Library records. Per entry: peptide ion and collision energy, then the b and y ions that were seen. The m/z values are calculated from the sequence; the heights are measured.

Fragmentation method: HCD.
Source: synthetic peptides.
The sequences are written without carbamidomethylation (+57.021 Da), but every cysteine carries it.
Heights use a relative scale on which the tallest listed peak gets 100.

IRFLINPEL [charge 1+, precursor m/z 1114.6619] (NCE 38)
- 270.192,26 <b2+>
- 358.197,20 <y3+>
- 417.261,8 <b3+>
- 472.240,8 <y4+>
- 530.345,17 <b4+>
- 643.429,12 <b5+>
- 757.472,34 <b6+>
- 983.567,10 <b8+>
- 1001.578,100 <y8+>

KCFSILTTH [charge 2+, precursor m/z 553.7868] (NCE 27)
- 156.077,100 <y1+>
- 257.124,35 <y2+>
- 289.133,19 <b2+>
- 358.172,27 <y3+>
- 375.204,1 <b6++>
- 425.728,1 <b7++>
- 436.201,5 <b3+>
- 471.256,20 <y4+>
- 489.739,9 <y8++>
- 523.233,3 <b4+>
- 584.340,7 <y5+>
- 636.317,9 <b5+>
- 671.372,18 <y6+>
- 749.401,10 <b6+>
- 818.441,36 <y7+>
- 850.449,9 <b7+>
- 951.497,16 <b8+>
- 978.471,44 <y8+>

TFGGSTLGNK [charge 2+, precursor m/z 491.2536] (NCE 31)
- 147.113,3 <y1+>
- 249.123,19 <b2+>
- 261.156,3 <y2+>
- 306.145,2 <b3+>
- 318.177,7 <y3+>
- 431.261,3 <y4+>
- 440.730,6 <y9++>
- 532.309,3 <y5+>
- 619.341,3 <y6+>
- 676.362,8 <y7+>
- 733.384,100 <y8+>
- 880.452,4 <y9+>

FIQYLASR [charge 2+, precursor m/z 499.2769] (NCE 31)
- 175.119,5 <y1+>
- 223.640,2 <y4++>
- 261.160,13 <b2+>
- 262.151,7 <y2+>
- 305.171,1 <y5++>
- 333.188,18 <y3+>
- 369.201,1 <y6++>
- 389.218,7 <b3+>
- 425.743,1 <y7++>
- 446.272,21 <y4+>
- 552.282,1 <b4+>
- 609.336,52 <y5+>
- 737.394,100 <y6+>
- 850.478,6 <y7+>

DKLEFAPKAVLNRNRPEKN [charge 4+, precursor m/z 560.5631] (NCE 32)
- 133.061,12 <y1+>
- 244.129,23 <b2+>
- 261.156,3 <y2+>
- 322.180,2 <y5++>
- 357.213,10 <b3+>
- 390.198,12 <y3+>
- 480.279,1 <y12+++>
- 486.256,9 <b4+>
- 487.251,4 <y4+>
- 512.630,55 <y13+++>
- 536.309,12 <y14+++>
- 550.311,2 <b10++>
- 570.815,5 <y9++>
- 585.000,3 <b15+++>
- 585.332,40 <y15+++>
- 620.349,13 <y10++>
- 628.346,46 <y16+++>
- 633.324,10 <b5+>
- 643.352,3 <y5+>
- 655.868,49 <y11++>
- 660.366,24 <b17+++>
- 666.041,100 <y17+++>
- 703.064,3 <b18+++>
- 704.361,11 <b6+>
- 708.739,2 <y18+++>
- 719.916,20 <y12++>
- 757.395,1 <y6+>
- 768.442,61 <y13++>
- 803.960,13 <y14++>
- 877.495,24 <y15++>
- 942.016,6 <y16++>

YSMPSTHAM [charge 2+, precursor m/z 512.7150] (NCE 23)
- 150.058,2 <y1+>
- 221.095,1 <y2+>
- 251.103,26 <b2+>
- 322.147,9 <y6++>
- 358.154,2 <y3+>
- 382.143,4 <b3+>
- 387.667,28 <y7++>
- 402.671,1 <b7++>
- 431.183,1 <y8++>
- 438.189,2 <b8++>
- 459.202,1 <y4+>
- 479.196,1 <b4+>
- 546.234,4 <y5+>
- 643.287,100 <y6+>
- 774.327,27 <y7+>
- 804.334,1 <b7+>
- 861.359,16 <y8+>
- 875.372,1 <b8+>

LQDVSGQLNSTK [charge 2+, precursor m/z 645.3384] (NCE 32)
- 147.113,5 <y1+>
- 242.150,78 <b2+>
- 248.160,7 <y2+>
- 335.193,15 <y3+>
- 345.693,1 <y6++>
- 357.177,80 <b3+>
- 417.719,2 <y8++>
- 449.235,29 <y4+>
- 456.245,5 <b4+>
- 467.254,1 <y9++>
- 543.277,2 <b5+>
- 562.320,22 <y5+>
- 588.796,3 <y11++>
- 600.299,5 <b6+>
- 690.378,6 <y6+>
- 728.357,1 <b7+>
- 747.400,35 <y7+>
- 834.432,93 <y8+>
- 841.441,1 <b8+>
- 933.500,31 <y9+>
- 955.484,1 <b9+>
- 1048.527,100 <y10+>
- 1143.564,1 <b11+>
- 1176.585,2 <y11+>

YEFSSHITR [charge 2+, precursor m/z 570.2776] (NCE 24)
- 175.119,6 <y1+>
- 263.658,1 <y4++>
- 276.167,14 <y2+>
- 293.113,91 <b2+>
- 307.174,2 <y5++>
- 350.690,4 <y6++>
- 389.251,10 <y3+>
- 424.225,100 <y7++>
- 440.182,11 <b3+>
- 488.746,27 <y8++>
- 526.310,15 <y4+>
- 527.214,3 <b4+>
- 613.342,22 <y5+>
- 614.246,1 <b5+>
- 700.374,43 <y6+>
- 751.305,4 <b6+>
- 847.442,86 <y7+>
- 864.389,5 <b7+>
- 965.436,2 <b8+>
- 976.485,9 <y8+>

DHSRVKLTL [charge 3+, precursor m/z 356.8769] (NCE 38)
- 132.102,65 <y1+>
- 233.150,21 <y2+>
- 248.617,23 <b4++>
- 253.093,100 <b2+>
- 340.125,7 <b3+>
- 362.198,18 <b6++>
- 496.226,26 <b4+>
- 595.295,15 <b5+>
- 723.390,25 <b6+>

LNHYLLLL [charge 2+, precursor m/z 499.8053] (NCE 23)
- 132.102,99 <y1+>
- 245.186,100 <y2+>
- 358.270,6 <y3+>
- 377.716,7 <b6++>
- 434.258,13 <b7++>
- 641.341,21 <b5+>
- 754.425,100 <b6+>
- 867.509,46 <b7+>

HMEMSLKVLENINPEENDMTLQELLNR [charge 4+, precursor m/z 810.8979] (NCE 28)
- 175.119,16 <y1+>
- 269.107,18 <b2+>
- 289.162,44 <y2+>
- 386.719,6 <y6++>
- 398.149,5 <b3+>
- 402.246,44 <y3+>
- 443.261,4 <y7++>
- 478.738,5 <b8++>
- 513.927,3 <b13+++>
- 515.330,41 <y4+>
- 529.190,6 <b4+>
- 535.280,6 <b9++>
- 559.305,3 <y9++>
- 589.292,3 <b15+++>
- 599.802,5 <b10++>
- 616.222,4 <b5+>
- 644.373,69 <y5+>
- 656.823,15 <b11++>
- 708.663,19 <b18+++>
- 713.365,23 <b12++>
- 729.306,15 <b6+>
- 770.387,71 <b13++>
- 772.431,100 <y6+>
- 786.025,5 <b20+++>
- 802.883,7 <y13++>
- 818.913,4 <b14++>
- 851.409,3 <y14++>
- 857.401,6 <b7+>
- 883.434,22 <b15++>
- 885.515,56 <y7+>
- 909.421,2 <b23+++>
- 947.956,18 <b16++>
- 956.469,8 <b8+>
- 986.563,66 <y8+>
- 1004.977,4 <b17++>
- 1062.490,35 <b18++>
- 1069.553,5 <b9+>
- 1117.603,18 <y9+>
- 1128.011,9 <b19++>
- 1178.535,4 <b20++>
- 1198.596,6 <b10+>
- 1232.630,6 <y10+>
- 1235.077,2 <b21++>
- 1312.639,4 <b11+>
- 1346.673,9 <y11+>
- 1425.723,7 <b12+>
- 1475.716,6 <y12+>
- 1476.711,4 <b25++>
- 1539.766,10 <b13+>

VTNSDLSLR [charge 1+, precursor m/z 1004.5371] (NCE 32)
- 175.119,40 <y1+>
- 375.235,10 <y3+>
- 488.319,100 <y4+>
- 517.225,20 <b5+>
- 630.309,8 <b6+>
- 690.378,6 <y6+>

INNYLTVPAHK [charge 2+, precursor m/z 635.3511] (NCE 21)
- 147.113,8 <y1+>
- 228.134,33 <b2+>
- 284.172,5 <y2+>
- 342.177,27 <b3+>
- 355.209,2 <y3+>
- 452.262,100 <y4+>
- 464.766,1 <y8++>
- 505.241,40 <b4+>
- 521.788,33 <y9++>
- 551.330,22 <y5+>
- 562.298,2 <b10++>
- 578.809,38 <y10++>
- 618.325,33 <b5+>
- 652.378,73 <y6+>
- 719.372,6 <b6+>
- 765.462,72 <y7+>
- 818.441,13 <b7+>
- 928.525,22 <y8+>
- 986.531,1 <b9+>
- 1042.568,30 <y9+>
- 1123.589,6 <b10+>
- 1156.611,3 <y10+>

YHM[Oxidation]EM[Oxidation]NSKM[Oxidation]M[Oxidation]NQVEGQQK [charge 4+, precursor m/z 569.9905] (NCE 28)
- 147.113,3 <y1+>
- 275.171,5 <y2+>
- 301.130,10 <b2+>
- 344.685,3 <y6++>
- 362.625,11 <b5++>
- 400.821,1 <b9+++>
- 403.230,1 <y3+>
- 419.647,6 <b6++>
- 449.833,2 <b10+++>
- 460.251,30 <y4+>
- 463.163,7 <b7++>
- 487.847,35 <b11+++>
- 527.210,7 <b8++>
- 530.533,31 <b12+++>
- 563.556,3 <b13+++>
- 577.208,5 <b4+>
- 589.294,100 <y5+>
- 600.728,3 <b9++>
- 674.245,12 <b10++>
- 676.818,3 <y11++>
- 688.362,48 <y6+>
- 724.243,5 <b5+>
- 731.267,20 <b11++>
- 795.296,19 <b12++>
- 816.421,4 <y7+>
- 838.286,3 <b6+>
- 844.830,3 <b13++>
- 925.318,1 <b7+>
- 1053.413,2 <b8+>